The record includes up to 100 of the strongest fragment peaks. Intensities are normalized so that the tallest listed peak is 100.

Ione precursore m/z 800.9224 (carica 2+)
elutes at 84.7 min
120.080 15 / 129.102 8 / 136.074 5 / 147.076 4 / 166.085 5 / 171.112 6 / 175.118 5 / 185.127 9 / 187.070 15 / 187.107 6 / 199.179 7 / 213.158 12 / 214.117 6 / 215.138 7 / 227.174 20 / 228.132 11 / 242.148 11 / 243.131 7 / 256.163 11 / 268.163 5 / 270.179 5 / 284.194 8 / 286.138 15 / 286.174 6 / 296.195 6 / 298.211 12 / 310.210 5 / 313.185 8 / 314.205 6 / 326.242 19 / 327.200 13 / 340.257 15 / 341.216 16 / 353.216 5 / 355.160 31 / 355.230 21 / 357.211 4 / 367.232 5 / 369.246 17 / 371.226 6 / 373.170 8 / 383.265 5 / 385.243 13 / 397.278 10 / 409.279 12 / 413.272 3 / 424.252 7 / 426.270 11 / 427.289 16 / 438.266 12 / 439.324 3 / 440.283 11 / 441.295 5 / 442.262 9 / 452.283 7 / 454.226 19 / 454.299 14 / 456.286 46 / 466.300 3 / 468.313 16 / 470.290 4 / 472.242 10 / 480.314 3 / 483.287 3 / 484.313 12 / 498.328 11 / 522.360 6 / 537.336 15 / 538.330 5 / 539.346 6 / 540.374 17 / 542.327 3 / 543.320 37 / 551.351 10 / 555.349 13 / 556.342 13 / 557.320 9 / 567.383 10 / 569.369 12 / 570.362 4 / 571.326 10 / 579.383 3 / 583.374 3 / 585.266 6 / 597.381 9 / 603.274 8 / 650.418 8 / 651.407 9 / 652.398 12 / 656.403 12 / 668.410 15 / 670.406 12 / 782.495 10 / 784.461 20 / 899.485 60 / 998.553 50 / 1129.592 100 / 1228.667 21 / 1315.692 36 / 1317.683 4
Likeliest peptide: DAVSVMVDQLSPALR
How sure: 99%
Modified residues: none | Elemental formula: C68H117N19O23S | Mass error: +0.8 ppm | Share of listed intensity explained: 44% | Bond coverage: 11 of 14 | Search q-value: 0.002 | Source protein: Chondroitin proteoglycan 4 domain-containing protein (CELE_F18A1.7, Q19536) | Neutral mass: 1599.830 Da | Residues the ladder does not order: D1-A2, P12-L14
What each peak is:
171.11  internal AV
175.12  y1
185.13  internal AL
187.07  b2
187.11  internal VS
242.15  internal QL
268.16  internal VSV-H2O
286.14  b3
286.17  internal VSV
355.16  b4-H2O
357.21  internal AVSV
373.17  b4
454.23  b5-H2O
456.29  y4
472.24  b5
543.32  y5
585.27  b6-H2O
603.27  b6
656.40  y6
784.46  y7
899.49  y8
998.55  y9
1129.59  y10
1228.67  y11
1315.69  y12

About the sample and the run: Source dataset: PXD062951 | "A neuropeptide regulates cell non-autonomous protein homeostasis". The sample was sourced from Caenorhabditis elegans. Frozen worm pellets homogenized in 90:9:1 methanol/water/acetic acid, sonicated, delipidated with hexane, size-exclusion filtered (>700 Da) and C18 desalted; peptidomics on a Q Exactive. The sample: material: whole worms (adult hermaphrodites); time: day 2 of adulthood; medium: liquid culture with E. coli OP50; extract: methanol/water/acetic acid peptide extract, delipidated, size-excluded, C18 desalted. Protease: none. Instrument of acquisition: Q Exactive.